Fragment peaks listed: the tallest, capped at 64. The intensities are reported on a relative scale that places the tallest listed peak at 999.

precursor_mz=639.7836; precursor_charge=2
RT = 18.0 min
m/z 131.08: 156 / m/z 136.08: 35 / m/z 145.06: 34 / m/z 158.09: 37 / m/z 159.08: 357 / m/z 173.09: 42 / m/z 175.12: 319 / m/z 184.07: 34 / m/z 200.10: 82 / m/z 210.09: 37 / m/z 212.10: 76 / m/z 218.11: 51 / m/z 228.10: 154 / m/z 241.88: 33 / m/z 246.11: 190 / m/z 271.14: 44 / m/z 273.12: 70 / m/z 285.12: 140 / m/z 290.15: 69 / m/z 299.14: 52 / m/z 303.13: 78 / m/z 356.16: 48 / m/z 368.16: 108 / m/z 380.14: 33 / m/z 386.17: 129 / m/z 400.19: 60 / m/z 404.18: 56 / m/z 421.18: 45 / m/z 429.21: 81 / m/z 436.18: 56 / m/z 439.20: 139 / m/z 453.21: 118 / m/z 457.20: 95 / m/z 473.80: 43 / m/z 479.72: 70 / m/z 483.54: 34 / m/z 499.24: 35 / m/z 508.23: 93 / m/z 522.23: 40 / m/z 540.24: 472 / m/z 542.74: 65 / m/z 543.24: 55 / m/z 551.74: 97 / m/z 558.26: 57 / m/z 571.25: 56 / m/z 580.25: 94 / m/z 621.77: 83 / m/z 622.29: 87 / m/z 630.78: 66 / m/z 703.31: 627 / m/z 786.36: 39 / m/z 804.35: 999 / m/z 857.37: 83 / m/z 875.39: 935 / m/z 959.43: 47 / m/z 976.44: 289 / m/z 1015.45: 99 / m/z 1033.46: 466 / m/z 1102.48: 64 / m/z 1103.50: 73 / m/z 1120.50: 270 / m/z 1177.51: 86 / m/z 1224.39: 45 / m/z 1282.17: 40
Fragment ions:
m/z 175.12: y1 +R
m/z 290.15: y2 +D
m/z 453.21: y3 +Y
m/z 540.24: y4 +S
m/z 703.31: y5 +Y
m/z 804.35: y6 +T
m/z 875.39: y7 +A
m/z 976.44: y8 +T
m/z 1033.46: y9 +G
m/z 1120.50: y10 +S
m/z 1177.51: y11 +G
m/z 159.08: b2 +TG
m/z 246.11: b3 +S
m/z 303.13: b4 +G
m/z 404.18: b5 +T
m/z 158.09: y1-NH3
m/z 273.12: y2-NH3
m/z 436.18: y3-NH3
m/z 522.23: y4-H2O
m/z 857.37: y7-H2O
m/z 479.72: y8-H2O++
m/z 1015.45: y9-H2O
m/z 508.23: y9-H2O++
m/z 1102.48: y10-H2O
m/z 551.74: y10-H2O++
m/z 580.25: y11-H2O++
m/z 228.10: b3-H2O
m/z 285.12: b4-H2O
m/z 386.17: b5-H2O
m/z 457.20: b6-H2O
m/z 558.26: b7-H2O
m/z 131.08: a2
m/z 218.11: a3
m/z 630.78: parent-H2O++
m/z 145.06: GS internal
m/z 173.09: TA internal
m/z 136.08: Y immonium
ID: TGSGTATYSYDR
Match confidence: 0.99
Mass error: +0.2 ppm
Neutral mass: 1277.553 Da

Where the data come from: Derived from Drosophila melanogaster. Conditions of this sample: strain: Schneider 2 (S2) cells; material: cultured cells; medium: Sf-900II serum-free medium. Digest: trypsin.